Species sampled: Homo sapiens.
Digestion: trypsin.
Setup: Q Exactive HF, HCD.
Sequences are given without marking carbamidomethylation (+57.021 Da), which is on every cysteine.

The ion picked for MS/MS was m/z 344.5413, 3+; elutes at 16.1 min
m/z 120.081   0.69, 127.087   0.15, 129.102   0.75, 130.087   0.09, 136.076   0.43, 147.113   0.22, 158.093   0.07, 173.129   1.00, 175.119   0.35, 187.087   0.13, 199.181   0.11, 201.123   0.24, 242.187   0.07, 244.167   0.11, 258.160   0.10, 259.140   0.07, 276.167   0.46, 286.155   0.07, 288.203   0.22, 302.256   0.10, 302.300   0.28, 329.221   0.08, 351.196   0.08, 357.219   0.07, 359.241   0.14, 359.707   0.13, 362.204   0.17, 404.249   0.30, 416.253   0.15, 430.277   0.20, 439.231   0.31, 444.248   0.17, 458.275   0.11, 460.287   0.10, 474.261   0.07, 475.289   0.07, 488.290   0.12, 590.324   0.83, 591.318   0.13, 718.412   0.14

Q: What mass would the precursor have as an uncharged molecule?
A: The m/z less the proton mass (1.00728), all multiplied by 3, is 1030.602 Da.

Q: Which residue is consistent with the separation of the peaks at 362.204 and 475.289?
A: They sit 113.085 apart, and that matches leucine or isoleucine (L/I) (residue mass 113.084).

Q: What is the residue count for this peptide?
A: 9 residues long.

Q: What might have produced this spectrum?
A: SLLKDISQK, 99%

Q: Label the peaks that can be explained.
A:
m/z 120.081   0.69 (none), 127.087   0.15 (none), 129.102   0.75 (y1-H2O), 130.087   0.09 (y1-NH3), 136.076   0.43 (none), 147.113   0.22 (y1), 158.093   0.07 (none), 173.129   1.00 (a2), 175.119   0.35 (none), 187.087   0.13 (none), 199.181   0.11 (none), 201.123   0.24 (b2), 242.187   0.07 (none), 244.167   0.11 (none), 258.160   0.10 (none), 259.140   0.07 (none), 276.167   0.46 (none), 286.155   0.07 (none), 288.203   0.22 (none), 302.256   0.10 (none), 302.300   0.28 (none), 329.221   0.08 (none), 351.196   0.08 (y6-NH3²⁺), 357.219   0.07 (none), 359.241   0.14 (none), 359.707   0.13 (y6²⁺), 362.204   0.17 (y3), 404.249   0.30 (none), 416.253   0.15 (y7²⁺), 430.277   0.20 (none), 439.231   0.31 (none), 444.248   0.17 (int. KDIS), 458.275   0.11 (none), 460.287   0.10 (none), 474.261   0.07 (none), 475.289   0.07 (y4), 488.290   0.12 (none), 590.324   0.83 (y5), 591.318   0.13 (none), 718.412   0.14 (y6)

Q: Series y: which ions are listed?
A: y1, y3, y4, y5, y6 and y7.